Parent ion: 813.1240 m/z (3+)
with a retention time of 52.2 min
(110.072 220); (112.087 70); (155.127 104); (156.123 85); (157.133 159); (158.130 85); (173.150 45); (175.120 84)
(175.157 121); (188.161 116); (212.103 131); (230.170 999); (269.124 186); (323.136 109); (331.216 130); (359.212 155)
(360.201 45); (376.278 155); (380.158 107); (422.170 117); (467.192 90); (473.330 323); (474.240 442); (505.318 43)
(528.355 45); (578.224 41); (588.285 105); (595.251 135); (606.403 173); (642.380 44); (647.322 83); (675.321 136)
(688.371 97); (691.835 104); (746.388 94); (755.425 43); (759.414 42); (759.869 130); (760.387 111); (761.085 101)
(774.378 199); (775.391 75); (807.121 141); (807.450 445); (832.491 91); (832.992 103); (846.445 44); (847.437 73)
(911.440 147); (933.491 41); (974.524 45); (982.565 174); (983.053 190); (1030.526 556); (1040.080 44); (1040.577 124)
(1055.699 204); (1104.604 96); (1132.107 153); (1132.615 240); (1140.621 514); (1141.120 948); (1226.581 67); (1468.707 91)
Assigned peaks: 376.278 is y1 +K(tmt); 473.330 is y2 +P; 1055.699 is y5 +PQK(tmt); 528.355 is y5^2; 606.403 is y6^2 +R; 832.491 is y9^2 +HWE; 982.565 is y12^2 +NSV; 1040.080 is y13^2 +D; 359.212 is b1 +(tmt)-E; 474.240 is b2 +D; 588.285 is b3 +N; 675.321 is b4 +S; 774.378 is b5 +V; 911.440 is b6 +H; 1226.581 is b8 +WE; 691.835 is b9^2 +R; 974.524 is b12-NH3^2; 331.216 is a1; 647.322 is a4; 746.388 is a5; 807.121 is p-H2O^3; 807.450 is p-NH3^3; 110.072 is imm(H); 112.087 is imm(R-NH3); 230.170 is cleaved tag; 832.992 is y9^2 13C
Call: (tmt)-EDNSVHWERPQK(tmt)PK(tmt) (prob. 99%)
PTMs: a TMT 6/10/11-plex tag on the N-terminus, a TMT 6/10/11-plex tag on K12 and a TMT 6/10/11-plex tag on K14 | Molecular formula: C100[13C]12H176N27[15N]3O30 | Theoretical neutral mass: 2436.3482 Da | Bond coverage: 10 of 13 | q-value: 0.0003 | From protein: Alpha-2-macroglobulin (A2M, A0ABI7YCN6) | Residues: 1167-1180 | Precursor neutral mass: 2436.350 Da | Stretches of unproven order: W7-E8, P10-K12

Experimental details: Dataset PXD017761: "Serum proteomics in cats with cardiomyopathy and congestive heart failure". Sample species: Felis catus. The sample: material: serum. Digestion enzyme: trypsin. Data were collected on Q Exactive.